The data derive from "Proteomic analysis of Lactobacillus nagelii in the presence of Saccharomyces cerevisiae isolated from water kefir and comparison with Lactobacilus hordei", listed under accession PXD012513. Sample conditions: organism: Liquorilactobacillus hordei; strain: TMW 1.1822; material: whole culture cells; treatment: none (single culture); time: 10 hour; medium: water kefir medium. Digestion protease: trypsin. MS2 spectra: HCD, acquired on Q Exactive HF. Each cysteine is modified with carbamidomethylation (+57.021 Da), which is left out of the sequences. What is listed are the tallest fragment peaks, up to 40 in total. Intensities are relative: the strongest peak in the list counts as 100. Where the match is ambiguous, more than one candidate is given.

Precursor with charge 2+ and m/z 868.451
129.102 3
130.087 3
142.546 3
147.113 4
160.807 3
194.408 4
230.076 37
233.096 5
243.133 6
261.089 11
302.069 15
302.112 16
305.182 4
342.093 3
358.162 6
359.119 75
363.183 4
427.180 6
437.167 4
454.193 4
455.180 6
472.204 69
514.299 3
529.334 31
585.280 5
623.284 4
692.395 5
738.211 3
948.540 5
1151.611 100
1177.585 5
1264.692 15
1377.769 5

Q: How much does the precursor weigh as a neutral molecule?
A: First m/z − 1.00728, then × 2: 1734.887 Da.

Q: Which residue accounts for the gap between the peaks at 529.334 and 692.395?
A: Peak-to-peak difference 163.061; matches tyrosine (Y), residue mass 163.063.

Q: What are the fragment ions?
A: 147.113 y1 +K; 529.334 y5; 692.395 y6 +Y; 1151.611 y10; 1264.692 y11 +L; 1377.769 y12 +L; 230.076 b2 +ND; 359.119 b3 +E; 472.204 b4 +L; 585.280 b5 +L; 129.102 y1-H2O; 130.087 y1-NH3; 342.093 b3-NH3; 454.193 b4-H2O; 455.180 b4-NH3; 243.133 int. EL; 358.162 int. DEL; 623.284 int. PNTFY

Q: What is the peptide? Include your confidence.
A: NDELLPNTFYPVSVK, probability 99%

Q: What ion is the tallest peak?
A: m/z 1151.611 is assigned as y10, that is, the last 10 residues (PNTFYPVSVK), charge 1+.

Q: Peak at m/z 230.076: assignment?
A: m/z 230.076: b2, the first 2 residues (ND), charge 1+.

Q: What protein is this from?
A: Xaa-Pro dipeptidyl-peptidase (pepX, A0A3Q8CS18, Liquorilactobacillus hordei), residues 740 to 754.

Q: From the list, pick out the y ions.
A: y1, y5, y6, y10, y11 and y12.